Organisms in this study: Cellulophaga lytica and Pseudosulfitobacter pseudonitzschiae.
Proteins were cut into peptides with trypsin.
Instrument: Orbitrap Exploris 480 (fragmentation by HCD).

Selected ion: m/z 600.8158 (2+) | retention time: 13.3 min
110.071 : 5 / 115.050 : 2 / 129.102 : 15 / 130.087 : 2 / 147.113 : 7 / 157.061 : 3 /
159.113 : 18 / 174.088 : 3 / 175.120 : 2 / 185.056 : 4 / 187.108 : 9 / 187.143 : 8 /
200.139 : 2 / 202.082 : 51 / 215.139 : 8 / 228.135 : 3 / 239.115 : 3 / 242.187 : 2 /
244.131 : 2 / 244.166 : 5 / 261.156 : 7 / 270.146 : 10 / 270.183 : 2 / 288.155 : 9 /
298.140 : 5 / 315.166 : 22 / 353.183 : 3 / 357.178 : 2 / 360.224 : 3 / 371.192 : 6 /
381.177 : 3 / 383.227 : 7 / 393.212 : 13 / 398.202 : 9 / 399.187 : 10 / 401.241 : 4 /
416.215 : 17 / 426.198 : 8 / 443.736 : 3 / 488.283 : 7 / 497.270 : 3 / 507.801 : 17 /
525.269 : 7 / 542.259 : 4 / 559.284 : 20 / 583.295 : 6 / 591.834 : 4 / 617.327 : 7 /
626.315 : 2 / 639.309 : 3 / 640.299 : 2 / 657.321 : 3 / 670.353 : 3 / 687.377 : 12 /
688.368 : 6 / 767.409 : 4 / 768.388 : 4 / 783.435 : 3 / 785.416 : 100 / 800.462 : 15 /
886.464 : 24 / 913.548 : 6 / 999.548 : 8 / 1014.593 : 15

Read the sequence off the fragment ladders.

The precursor's neutral mass is 1199.617 Da, given m/z 600.8158 and charge 2+.

The y series is read from the C-terminus and starts from water plus a proton (19.018):
y1 147.113: +128.095 = K
y2 261.156: +114.043 = N
y3 360.224: +99.068 = V
y 488.283: +128.059 = a gap that fits Q, or A + G (order open)
y 617.327: +129.044 = E
y 688.368: +71.041 = A
y 785.416: +97.048 = P
y 886.464: +101.048 = T
y 999.548: +113.084 = L/I
Taking the last y ion from MH+ leaves 201.08 = a gap that fits N + S (order open)

The b series is read from the N-terminus and starts from a proton (1.007):
b2 202.082: +201.075 = a gap that fits N + S (order open)
b3 315.166: +113.084 = L/I
b4 416.215: +101.049 = T

These steps get as far as <201.075>LTPAE<128.059>VNK, leaving the gaps open. L is written for L/I.

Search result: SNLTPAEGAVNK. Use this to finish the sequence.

201.075 = SN (calculated 201.075)
128.059 = GA (calculated 128.059)
Whole peptide: calculated 1199.615 Da, measured 1199.617.

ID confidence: confident, 99%
Interpreted peaks: 129.102 y1-H2O; 130.087 y1-NH3; 147.113 y1; 174.088 a2; 185.056 b2-NH3; 187.143 LT-CO internal; 200.139 NL-CO internal; 202.082 b2; 215.139 LT internal; 228.135 NL internal; 244.131 y2-NH3; 261.156 y2; 270.146 TPA internal; 298.140 b3-NH3; 315.166 b3; 357.178 EGAV internal; 360.224 y3; 383.227 LTPA internal; 393.212 y8(2+); 398.202 b4-H2O; 399.187 b4-NH3; 416.215 b4; 426.198 PAEGA internal; 443.736 y9(2+); 488.283 y5; 525.269 PAEGAV internal; 617.327 y6; 670.353 y7-H2O; 688.368 y7; 767.409 y8-H2O; 768.388 y8-NH3; 785.416 y8; 886.464 y9; 999.548 y10